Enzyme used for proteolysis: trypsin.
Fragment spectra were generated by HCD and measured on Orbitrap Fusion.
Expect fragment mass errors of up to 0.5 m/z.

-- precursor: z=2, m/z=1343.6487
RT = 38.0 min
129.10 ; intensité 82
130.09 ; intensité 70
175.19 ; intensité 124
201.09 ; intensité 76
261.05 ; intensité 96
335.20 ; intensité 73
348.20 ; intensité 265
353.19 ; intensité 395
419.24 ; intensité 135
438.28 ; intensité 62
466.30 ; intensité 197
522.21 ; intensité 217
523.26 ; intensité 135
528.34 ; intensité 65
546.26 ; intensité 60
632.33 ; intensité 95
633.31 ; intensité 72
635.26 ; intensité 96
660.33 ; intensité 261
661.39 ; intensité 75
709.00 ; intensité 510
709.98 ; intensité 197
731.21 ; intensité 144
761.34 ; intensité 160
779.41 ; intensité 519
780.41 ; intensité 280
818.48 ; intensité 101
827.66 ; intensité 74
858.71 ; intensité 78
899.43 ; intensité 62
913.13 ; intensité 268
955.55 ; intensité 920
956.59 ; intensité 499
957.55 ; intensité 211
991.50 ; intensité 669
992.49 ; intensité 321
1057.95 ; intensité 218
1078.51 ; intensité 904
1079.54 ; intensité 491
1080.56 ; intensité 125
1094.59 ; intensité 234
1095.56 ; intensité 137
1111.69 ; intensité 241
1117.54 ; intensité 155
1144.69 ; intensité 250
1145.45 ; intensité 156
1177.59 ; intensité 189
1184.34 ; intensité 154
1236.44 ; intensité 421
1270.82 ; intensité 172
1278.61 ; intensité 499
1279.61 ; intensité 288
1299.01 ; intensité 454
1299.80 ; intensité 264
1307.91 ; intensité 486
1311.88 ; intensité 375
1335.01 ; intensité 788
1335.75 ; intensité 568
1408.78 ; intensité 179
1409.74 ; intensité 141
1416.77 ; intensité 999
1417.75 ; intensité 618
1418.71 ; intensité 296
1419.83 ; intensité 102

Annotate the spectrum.
y3 261.05; y4 348.20; y5 419.24; y6 522.21; y7 635.26; y9 779.41; y11 991.50; y12 1078.51; y13 1177.59; y14 1278.61; y25²⁺ 1236.44; b3 353.19; b4 466.30; b5 523.26; b6 660.33; b8 818.48; b10 1094.59; b13 1408.78; b26²⁺ 1270.82; y1-H2O 129.10; b3-H2O 335.20; a4 438.28; a6 632.33; b7 or y9-H2O 761.34; p-H2O²⁺ 1335.01; b6+i 661.39; y9+i 780.41; y11+i 992.49; y12+i 1079.54; b10+i 1095.56; y14+i 1279.61; b13+i 1409.74

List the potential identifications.
TNHIGHTGYLNTVTVSPDGSLCASGGK (prob. 0.99)

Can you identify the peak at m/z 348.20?
At m/z 348.20 the ion is y4, which denotes the last 4 residues (SGGK), charge 1+.

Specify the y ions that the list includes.
y3, y4, y5, y6, y7, y9, y11, y12, y13, y14 and y25.

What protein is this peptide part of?
Small ribosomal subunit protein RACK1 (Rack1, P68040), residues 186 to 212.